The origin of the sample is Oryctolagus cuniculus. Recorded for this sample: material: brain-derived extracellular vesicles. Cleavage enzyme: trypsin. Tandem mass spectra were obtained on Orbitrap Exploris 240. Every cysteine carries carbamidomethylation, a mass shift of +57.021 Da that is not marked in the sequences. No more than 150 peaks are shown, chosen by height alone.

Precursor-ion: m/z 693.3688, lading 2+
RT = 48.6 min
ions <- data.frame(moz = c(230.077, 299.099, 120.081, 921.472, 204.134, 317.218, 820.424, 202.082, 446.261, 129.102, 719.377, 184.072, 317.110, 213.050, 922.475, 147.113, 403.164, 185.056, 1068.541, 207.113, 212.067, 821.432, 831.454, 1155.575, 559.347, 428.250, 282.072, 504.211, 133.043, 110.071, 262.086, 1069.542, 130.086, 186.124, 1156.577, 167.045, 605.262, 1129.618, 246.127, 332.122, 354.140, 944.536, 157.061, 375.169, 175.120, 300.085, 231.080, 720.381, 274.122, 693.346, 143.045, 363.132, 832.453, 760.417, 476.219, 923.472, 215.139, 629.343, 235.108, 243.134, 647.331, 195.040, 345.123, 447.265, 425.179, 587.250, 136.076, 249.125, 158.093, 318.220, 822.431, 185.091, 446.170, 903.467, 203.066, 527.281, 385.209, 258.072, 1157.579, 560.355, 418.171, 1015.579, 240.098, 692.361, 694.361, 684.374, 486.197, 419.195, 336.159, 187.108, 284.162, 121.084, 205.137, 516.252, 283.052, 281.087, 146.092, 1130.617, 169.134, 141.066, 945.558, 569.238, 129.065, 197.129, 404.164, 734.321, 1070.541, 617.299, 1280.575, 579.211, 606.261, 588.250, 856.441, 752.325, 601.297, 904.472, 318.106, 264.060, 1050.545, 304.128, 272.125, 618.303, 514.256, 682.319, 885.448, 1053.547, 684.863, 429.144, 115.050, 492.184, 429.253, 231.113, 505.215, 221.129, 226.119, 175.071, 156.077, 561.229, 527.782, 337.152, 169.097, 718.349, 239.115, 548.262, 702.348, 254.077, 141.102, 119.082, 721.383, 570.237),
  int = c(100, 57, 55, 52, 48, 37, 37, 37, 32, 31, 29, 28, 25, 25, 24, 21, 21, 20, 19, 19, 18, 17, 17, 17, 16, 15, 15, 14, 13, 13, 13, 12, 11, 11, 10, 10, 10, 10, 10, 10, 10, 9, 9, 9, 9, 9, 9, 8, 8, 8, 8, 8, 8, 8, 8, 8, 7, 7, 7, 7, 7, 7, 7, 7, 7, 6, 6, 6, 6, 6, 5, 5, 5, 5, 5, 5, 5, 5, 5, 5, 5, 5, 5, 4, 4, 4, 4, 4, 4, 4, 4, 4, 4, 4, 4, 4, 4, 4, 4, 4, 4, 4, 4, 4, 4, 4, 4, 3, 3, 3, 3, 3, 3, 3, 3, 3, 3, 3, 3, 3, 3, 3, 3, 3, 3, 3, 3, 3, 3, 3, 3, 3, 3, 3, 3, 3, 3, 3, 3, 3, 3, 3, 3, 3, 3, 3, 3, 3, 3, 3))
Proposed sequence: QQNALAIVNAGMR (high, 90%)
Calculated mass: 1384.7245 Da | Precursor mass error: -1.1 ppm | Matched intensity: 8% | Bonds covered: 9 of 12 | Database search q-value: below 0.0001 | Order taken from the database: N9-M12
Peak labels:
ion	m/z
y1-NH3	158.093
y1	175.120
b2-H2O	239.115
b2-NH3	240.098
b3-NH3	354.140
b4-NH3	425.179
y5	548.262
y12 2+	629.343
y6	647.331
prec-H2O 2+	684.374
prec-NH3 2+	684.863
y7	760.417
y8	831.454
y8 isotope	832.453
y9	944.536
y10	1015.579
y11	1129.618
y11 isotope	1130.617
Probably mixed in: NDSFTTCIELGK, 2+, precursor 692.82. Ions: y1 147.113, y2 204.134, b2 230.077, b3 317.110, y3 317.218, y4 446.261, y5 559.347, y6 719.377, y7 820.424, y8 921.472, y9 1068.541, y10 1155.575